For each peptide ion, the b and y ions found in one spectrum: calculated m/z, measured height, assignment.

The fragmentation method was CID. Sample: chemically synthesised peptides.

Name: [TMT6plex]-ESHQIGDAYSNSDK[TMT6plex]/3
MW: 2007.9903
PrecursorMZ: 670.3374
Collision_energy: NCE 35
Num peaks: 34
292.156 1 b3(2+)
356.185 29 b4(2+)
359.213 2 b1
376.276 14 y1
412.727 17 b5(2+)
441.238 9 b6(2+)
446.245 2 b2
471.740 2 y6(2+)
491.303 16 y2
498.751 66 b7(2+)
534.270 100 b8(2+)
578.335 19 y3
583.304 17 b3
593.283 5 y9(2+)
615.801 63 b9(2+)
659.317 19 b10(2+)
692.378 24 y4
711.362 8 b4
713.854 4 y11(2+)
716.339 20 b11(2+)
759.855 18 b12(2+)
779.410 49 y5
817.368 8 b13(2+)
824.446 6 b5
825.900 2 y13(2+)
881.468 8 b6
942.473 20 y6
996.495 6 b7
1013.510 9 y7
1067.532 3 b8
1128.537 2 y8
1185.558 8 y9
1230.595 1 b9
1298.643 2 y10

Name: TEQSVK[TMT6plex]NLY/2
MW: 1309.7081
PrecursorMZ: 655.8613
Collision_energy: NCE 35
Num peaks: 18
231.098 3 b2
295.165 1 y2
359.156 7 b3
409.208 4 y3
433.271 1 y5(2+)
446.188 2 b4
451.761 15 b6(2+)
508.782 9 b7(2+)
540.816 19 y7(2+)
545.257 6 b5
565.324 100 b8(2+)
605.337 2 y8(2+)
766.466 24 y4
865.534 4 y5
902.514 11 b6
952.567 11 y6
1016.557 4 b7
1080.625 5 y7

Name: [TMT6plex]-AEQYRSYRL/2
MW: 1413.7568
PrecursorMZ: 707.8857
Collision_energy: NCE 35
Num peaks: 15
301.207 3 b1
430.250 14 b2
439.240 3 b5(2+)
451.266 3 y3
482.756 2 b6(2+)
493.264 8 y7(2+)
538.298 8 y4
558.308 7 b3
564.288 8 b7(2+)
642.338 100 b8(2+)
721.372 3 b4
877.473 7 b5
964.505 2 b6
985.521 8 y7
1127.568 5 b7

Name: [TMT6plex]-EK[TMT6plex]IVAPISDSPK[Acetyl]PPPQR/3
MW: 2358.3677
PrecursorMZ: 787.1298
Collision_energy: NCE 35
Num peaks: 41
297.672 2 y5(2+)
358.739 6 b2(2+)
359.213 9 b1
382.724 3 y6(2+)
400.230 7 y3
415.281 18 b3(2+)
431.251 5 y7(2+)
464.815 60 b4(2+)
474.767 2 y8(2+)
497.283 10 y4
500.334 85 b5(2+)
532.280 1 y9(2+)
548.860 20 b6(2+)
575.796 3 y10(2+)
594.336 100 y5
605.402 32 b7(2+)
648.918 23 b8(2+)
680.865 17 y12(2+)
706.432 94 b9(2+)
716.471 9 b2
749.948 60 b10(2+)
764.441 25 y6
765.917 50 y14(2+)
822.459 4 y15(2+)
829.555 5 b3
861.494 46 y7
883.527 69 b12(2+)
928.623 12 b4
948.526 55 y8
999.660 32 b5
1001.088 16 y16(2+)
1029.106 1 b15(2+)
1063.553 12 y9
1093.135 8 b16(2+)
1150.585 17 y10
1209.797 6 b7
1296.829 2 b8
1360.722 21 y12
1411.856 6 b9
1431.759 10 y13
1498.888 6 b10

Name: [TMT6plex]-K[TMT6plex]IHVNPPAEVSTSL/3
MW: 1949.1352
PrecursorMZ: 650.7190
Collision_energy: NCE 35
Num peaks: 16
219.134 7 y2
320.182 4 y3
407.214 3 y4
468.823 3 b4(2+)
506.282 7 y5
525.845 27 b5(2+)
574.371 3 b6(2+)
635.325 1 y6
658.416 4 b8(2+)
722.937 49 b9(2+)
772.472 100 b10(2+)
815.988 49 b11(2+)
866.512 41 b12(2+)
900.467 14 y9
910.028 4 b13(2+)
1050.682 1 b5

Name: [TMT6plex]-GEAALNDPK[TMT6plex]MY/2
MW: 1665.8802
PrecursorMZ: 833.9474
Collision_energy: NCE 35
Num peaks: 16
416.234 5 b2
487.271 4 b3
558.308 7 b4
670.380 2 y3
671.393 7 b5
677.890 13 b9(2+)
743.410 18 b10(2+)
767.432 100 y4
785.435 7 b6
882.459 4 y5
900.462 92 b7
996.502 4 y6
997.515 2 b8
1109.586 3 y7
1180.623 2 y8
1251.661 3 y9

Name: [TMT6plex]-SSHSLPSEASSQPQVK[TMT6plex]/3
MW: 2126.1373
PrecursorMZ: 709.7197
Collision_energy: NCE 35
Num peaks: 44
302.205 2 y3(2+)
314.666 9 b4(2+)
317.202 2 b1
350.731 55 y4(2+)
371.208 7 b5(2+)
376.276 45 y1
404.234 5 b2
414.761 5 y5(2+)
419.735 5 b6(2+)
458.277 2 y6(2+)
463.251 11 b7(2+)
475.344 25 y2
501.793 5 y7(2+)
527.772 27 b8(2+)
537.311 7 y8(2+)
541.293 16 b3
563.291 66 b9(2+)
601.833 9 y9(2+)
603.403 16 y3
606.807 39 b10(2+)
628.325 36 b4
645.349 27 y10(2+)
650.323 43 b11(2+)
693.875 61 y11(2+)
714.352 7 b12(2+)
741.409 100 b5
750.417 7 y12(2+)
762.878 9 b13(2+)
793.933 2 y13(2+)
826.908 32 b14(2+)
828.514 30 y5
838.462 7 b6
862.462 5 y14(2+)
876.442 30 b15(2+)
905.978 2 y15(2+)
915.546 16 y6
925.494 7 b7
1002.578 14 y7
1054.537 7 b8
1073.615 7 y8
1125.574 7 b9
1212.606 5 b10
1299.638 2 b11
1427.696 16 b12

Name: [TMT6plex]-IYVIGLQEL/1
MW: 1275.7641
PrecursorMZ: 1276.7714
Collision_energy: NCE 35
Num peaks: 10
506.318 34 b2
605.386 61 b3
672.393 3 y6
718.470 71 b4
771.461 1 y7
775.492 65 b5
888.576 76 b6
934.524 5 y8
1016.634 76 b7
1145.677 100 b8

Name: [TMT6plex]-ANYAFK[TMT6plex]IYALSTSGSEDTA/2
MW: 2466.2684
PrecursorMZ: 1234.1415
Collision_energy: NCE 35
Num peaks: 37
415.250 1 b2
578.314 5 b3
579.226 2 y6
649.351 6 b4
666.258 3 y7
750.934 21 b9(2+)
767.305 3 y8
796.419 6 b5
807.476 20 b10(2+)
836.436 5 y14(2+)
850.992 15 b11(2+)
854.337 4 y9
901.516 8 b12(2+)
909.970 3 y15(2+)
945.488 13 y16(2+)
967.421 8 y10
973.543 10 b14(2+)
1017.059 11 b15(2+)
1027.020 3 y17(2+)
1038.459 5 y11
1081.580 24 b16(2+)
1084.042 3 y18(2+)
1139.094 100 b17(2+)
1153.677 19 b6
1189.618 42 b18(2+)
1201.522 66 y12
1266.761 22 b7
1314.606 3 y13
1429.824 22 b8
1500.861 21 b9
1613.946 30 b10
1671.864 5 y14
1700.978 10 b11
1802.025 1 b12
1818.932 5 y15
1889.057 2 b13
1889.969 4 y16

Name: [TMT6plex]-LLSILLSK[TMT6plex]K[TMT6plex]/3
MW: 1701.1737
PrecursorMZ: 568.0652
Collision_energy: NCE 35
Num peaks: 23
188.642 3 y1(2+)
343.254 33 b1
367.270 6 y2(2+)
376.276 22 y1
410.786 29 y3(2+)
456.338 22 b2
467.328 33 y4(2+)
523.871 22 y5(2+)
543.370 20 b3
580.413 18 y6(2+)
623.929 70 y7(2+)
656.454 20 b4
663.960 14 b8(2+)
680.471 100 y8(2+)
733.534 6 y2
769.539 24 b5
820.566 21 y3
882.623 12 b6
933.650 11 y4
969.655 3 b7
1046.734 7 y5
1159.818 1 y6
1246.850 1 y7

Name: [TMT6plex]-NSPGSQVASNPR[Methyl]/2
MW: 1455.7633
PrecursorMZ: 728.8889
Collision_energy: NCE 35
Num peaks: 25
286.187 12 y2
344.213 43 b1
400.230 4 y3
431.245 65 b2
436.733 1 y8(2+)
465.244 4 y9(2+)
487.262 11 y4
513.770 7 y10(2+)
528.298 3 b3
557.286 9 y11(2+)
558.299 18 y5
585.319 8 b4
657.368 50 y6
672.351 18 b5
785.426 8 y7
800.410 36 b6
872.458 13 y8
899.478 32 b7
929.480 12 y9
970.516 31 b8
1026.533 100 y10
1057.548 19 b9
1113.565 37 y11
1171.590 50 b10
1268.643 9 b11

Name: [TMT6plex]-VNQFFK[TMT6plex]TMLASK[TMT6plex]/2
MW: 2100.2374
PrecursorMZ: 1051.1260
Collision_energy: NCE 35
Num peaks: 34
329.239 19 b1
376.276 42 y1
440.262 2 y6(2+)
443.282 22 b2
463.308 75 y2
534.345 55 y3
571.340 47 b3
611.871 9 b6(2+)
618.891 13 y7(2+)
647.429 39 y4
662.395 30 b7(2+)
692.425 19 y8(2+)
718.409 45 b4
727.915 34 b8(2+)
765.960 20 y9(2+)
778.469 42 y5
784.457 53 b9(2+)
819.976 27 b10(2+)
829.989 31 y10(2+)
863.492 45 b11(2+)
865.477 43 b5
879.517 100 y6
887.010 82 y11(2+)
1222.735 74 b6
1236.775 52 y7
1323.782 34 b7
1383.843 53 y8
1454.823 44 b8
1530.912 37 y9
1567.907 61 b9
1638.944 60 b10
1658.970 12 y10
1725.976 15 b11
1773.013 45 y11

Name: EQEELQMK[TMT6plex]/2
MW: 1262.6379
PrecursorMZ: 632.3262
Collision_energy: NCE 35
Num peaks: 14
258.108 4 b2
374.733 2 y4(2+)
376.276 100 y1
387.151 3 b3
439.254 2 y5(2+)
503.776 9 y6(2+)
507.316 99 y2
516.194 4 b4
567.805 5 y7(2+)
748.459 31 y4
757.336 17 b6
877.501 11 y5
888.377 18 b7
1006.544 10 y6

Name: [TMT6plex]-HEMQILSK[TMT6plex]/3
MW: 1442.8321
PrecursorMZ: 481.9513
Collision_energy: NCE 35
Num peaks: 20
248.639 2 b2(2+)
288.700 6 y3(2+)
314.160 2 b3(2+)
345.242 3 y4(2+)
367.229 2 b1
376.276 27 y1
378.189 97 b4(2+)
409.271 4 y5(2+)
434.731 100 b5(2+)
463.308 88 y2
474.791 2 y6(2+)
491.273 23 b6(2+)
496.272 3 b2
534.789 19 b7(2+)
539.312 4 y7(2+)
576.392 50 y3
627.312 9 b3
689.476 11 y4
755.371 14 b4
868.455 8 b5